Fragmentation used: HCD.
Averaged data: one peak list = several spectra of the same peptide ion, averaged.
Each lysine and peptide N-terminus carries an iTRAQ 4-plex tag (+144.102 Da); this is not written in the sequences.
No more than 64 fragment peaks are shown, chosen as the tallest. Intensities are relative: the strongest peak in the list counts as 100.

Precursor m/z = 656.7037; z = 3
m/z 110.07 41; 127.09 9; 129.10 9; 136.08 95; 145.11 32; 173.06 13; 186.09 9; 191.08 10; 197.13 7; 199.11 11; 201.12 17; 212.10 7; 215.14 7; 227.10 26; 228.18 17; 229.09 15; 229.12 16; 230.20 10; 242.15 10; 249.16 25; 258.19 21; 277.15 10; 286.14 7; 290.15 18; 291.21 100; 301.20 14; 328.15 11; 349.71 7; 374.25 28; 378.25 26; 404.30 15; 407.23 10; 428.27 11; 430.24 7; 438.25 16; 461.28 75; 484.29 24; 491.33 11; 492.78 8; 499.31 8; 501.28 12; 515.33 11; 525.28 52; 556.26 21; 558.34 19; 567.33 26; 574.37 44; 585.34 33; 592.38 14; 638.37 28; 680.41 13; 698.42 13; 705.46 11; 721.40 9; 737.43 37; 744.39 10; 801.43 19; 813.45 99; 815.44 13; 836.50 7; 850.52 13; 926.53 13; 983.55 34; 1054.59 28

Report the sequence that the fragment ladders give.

From precursor m/z 656.7037 and charge 3+, the neutral mass comes to 1967.089 Da.

y ions in order from the C-terminus, measured from water plus a proton (19.018):
y1 291.21: +272.19 = K(+144.10)
y2 438.25: +147.04 = M(+15.99)
y3 525.28: +87.03 = S
y4 638.37: +113.09 = L/I
y5 801.43: +163.06 = Y
From the final y ion to the full peptide (MH+): 1166.67 = a gap that this step does not resolve

b ions, from the N-terminus, starting at a proton (1.007):
b1 258.19: +257.18 = L/I with the terminal +144.10
b3 484.29: +226.10 = maybe E + P; order not shown
b4 585.34: +101.05 = T
b5 698.42: +113.08 = L/I
b6 813.45: +115.03 = D
b7 926.53: +113.08 = L/I
b8 983.55: +57.02 = G
b9 1054.59: +71.04 = A

Joining the ladders at b 1054.59 and y 801.43: 113.08 = L/I

From these steps alone: L[226.10 Da]TLDLGALYLSM(+15.99)K. Each L may be isoleucine.

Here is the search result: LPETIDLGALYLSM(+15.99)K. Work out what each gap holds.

PE weighs 226.095, for the gap of 226.10.
The peptide's calculated mass is 1967.089 Da.

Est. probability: 99%
Peak labels:
* 291.21 = y1
* 438.25 = y2
* 525.28 = y3
* 638.37 = y4
* 801.43 = y5
* 258.19 = b1
* 484.29 = b3
* 585.34 = b4
* 698.42 = b5
* 813.45 = b6
* 926.53 = b7
* 983.55 = b8
* 1054.59 = b9
* 374.25 = y2-CH4SO
* 461.28 = y3-CH4SO
* 574.37 = y4-CH4SO
* 737.43 = y5-CH4SO
* 850.52 = y6-CH4SO
* 567.33 = b4-H2O
* 680.41 = b5-H2O
* 230.20 = a1
* 197.13 = internal TI-H2O
* 199.11 = internal PE-CO
* 201.12 = internal LS
* 215.14 = internal TI
* 227.10 = internal PE
* 229.12 = internal ID
* 242.15 = internal LGA
* 249.16 = internal LY-CO
* 277.15 = internal LY
* 286.14 = internal DLG
* 328.15 = internal PET
* 556.26 = internal PETID
* 136.08 = Imm-Y
* 145.11 = intact tag